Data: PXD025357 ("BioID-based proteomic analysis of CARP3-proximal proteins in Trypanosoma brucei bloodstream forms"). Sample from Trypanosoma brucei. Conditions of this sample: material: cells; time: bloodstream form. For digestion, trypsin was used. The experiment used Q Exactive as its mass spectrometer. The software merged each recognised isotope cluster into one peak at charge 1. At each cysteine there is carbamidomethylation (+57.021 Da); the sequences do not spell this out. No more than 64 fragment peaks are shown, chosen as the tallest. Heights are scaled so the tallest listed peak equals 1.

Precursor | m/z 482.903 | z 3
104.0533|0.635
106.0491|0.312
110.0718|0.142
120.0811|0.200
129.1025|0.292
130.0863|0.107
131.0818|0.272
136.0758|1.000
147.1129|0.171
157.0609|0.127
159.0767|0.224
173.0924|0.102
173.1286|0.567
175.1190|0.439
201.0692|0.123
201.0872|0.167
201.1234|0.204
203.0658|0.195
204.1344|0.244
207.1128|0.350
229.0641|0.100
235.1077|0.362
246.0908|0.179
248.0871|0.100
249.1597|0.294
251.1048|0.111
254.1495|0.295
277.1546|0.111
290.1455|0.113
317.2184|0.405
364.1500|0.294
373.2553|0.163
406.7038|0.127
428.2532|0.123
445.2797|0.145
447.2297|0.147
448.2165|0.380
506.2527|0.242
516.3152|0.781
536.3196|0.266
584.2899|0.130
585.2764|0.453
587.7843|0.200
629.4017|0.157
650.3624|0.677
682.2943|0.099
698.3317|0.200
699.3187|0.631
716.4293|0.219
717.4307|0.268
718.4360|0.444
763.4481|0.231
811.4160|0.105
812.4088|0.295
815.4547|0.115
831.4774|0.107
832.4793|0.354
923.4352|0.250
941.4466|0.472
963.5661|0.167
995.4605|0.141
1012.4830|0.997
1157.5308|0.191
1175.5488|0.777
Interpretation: ASIYAEINHGTN(+0.98)R (near certain, 98%)
Modified residues: deamidation on N12
Intensity explained: 53%
Backbone bonds with an ion: 10 of 12
Precursor neutral mass: 1445.687 Da
Order not fixed by the main ion series: A1-S2, G10-T11
Peaks accounted for: 175.1190 [y_1], 290.1455 [y_2], 448.2165 [y_4], 585.2764 [y_5], 699.3187 [y_6], 812.4088 [y_7], 406.7038 [y_7²⁺], 941.4466 [y_8], 1012.4830 [y_9], 1175.5488 [y_10], 159.0767 [b_2], 682.2943 [y_6-NH3], 923.4352 [y_8-H2O], 995.4605 [y_9-NH3], 1157.5308 [y_10-H2O], 254.1495 [b_3-H2O], 131.0818 [a_2], 173.0924 [int. AE-CO], 173.1286 [int. SI-CO], 201.0872 [int. AE], 201.1234 [int. SI], 207.1128 [int. YA-CO], 235.1077 [int. YA], 249.1597 [int. IY-CO], 277.1546 [int. IY], 364.1500 [int. YAE], 110.0718 [immonium H], 136.0758 [immonium Y]